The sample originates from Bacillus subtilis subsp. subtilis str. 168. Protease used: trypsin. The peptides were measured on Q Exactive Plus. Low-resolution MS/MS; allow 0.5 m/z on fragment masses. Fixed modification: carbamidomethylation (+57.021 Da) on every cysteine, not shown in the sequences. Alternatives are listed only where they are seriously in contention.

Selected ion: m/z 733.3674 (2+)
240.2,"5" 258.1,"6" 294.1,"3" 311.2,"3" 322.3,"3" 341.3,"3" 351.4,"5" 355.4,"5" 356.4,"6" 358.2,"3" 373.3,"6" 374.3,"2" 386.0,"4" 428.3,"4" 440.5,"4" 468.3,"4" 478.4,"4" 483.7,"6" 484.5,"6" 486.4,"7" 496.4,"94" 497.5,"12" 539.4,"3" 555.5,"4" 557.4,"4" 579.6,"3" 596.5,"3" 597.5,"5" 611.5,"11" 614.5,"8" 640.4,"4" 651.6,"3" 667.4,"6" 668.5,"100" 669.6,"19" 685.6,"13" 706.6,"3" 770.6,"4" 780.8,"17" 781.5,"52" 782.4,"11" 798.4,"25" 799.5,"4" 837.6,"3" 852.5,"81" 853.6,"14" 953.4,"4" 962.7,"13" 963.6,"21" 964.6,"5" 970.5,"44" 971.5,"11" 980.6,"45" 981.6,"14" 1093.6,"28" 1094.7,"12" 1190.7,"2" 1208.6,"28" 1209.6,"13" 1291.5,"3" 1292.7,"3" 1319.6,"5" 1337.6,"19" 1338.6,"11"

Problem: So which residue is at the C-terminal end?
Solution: Arginine, symbol R.

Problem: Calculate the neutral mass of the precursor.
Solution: (m/z − 1.00728) × 2 = 1464.720 Da.

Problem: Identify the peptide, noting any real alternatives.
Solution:
* KEDIQAIGDSSFR [high]

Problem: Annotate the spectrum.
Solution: 240.2 [b2-H2O] | 258.1 [b2] | 322.3 [y2] | 355.4 [b3-H2O] | 356.4 [b3-NH3] | 373.3 [b3] | 468.3 [b4-H2O] | 478.4 [y4-H2O] | 486.4 [b4] | 496.4 [y4] | 497.5 [y4 13C] | 597.5 [b5-NH3] | 611.5 [y5] | 614.5 [b5] | 667.4 [b6-H2O] | 668.5 [y6] | 685.6 [b6] | 770.6 [a7] | 781.5 [y7] | 782.4 [y7 13C] | 798.4 [b7] | 799.5 [b7 13C] | 837.6 [b8-H2O] | 852.5 [y8] | 853.6 [y8 13C] | 953.4 [b9-NH3] | 962.7 [y9-H2O] | 963.6 [y9-NH3] | 964.6 [y9-NH3 13C] | 970.5 [b9] | 971.5 [b9 13C] | 980.6 [y9] | 981.6 [y9 13C] | 1093.6 [y10] | 1094.7 [y10 13C] | 1190.7 [y11-H2O] | 1208.6 [y11] | 1209.6 [y11 13C] | 1291.5 [b12] | 1319.6 [y12-H2O] | 1337.6 [y12] | 1338.6 [y12 13C]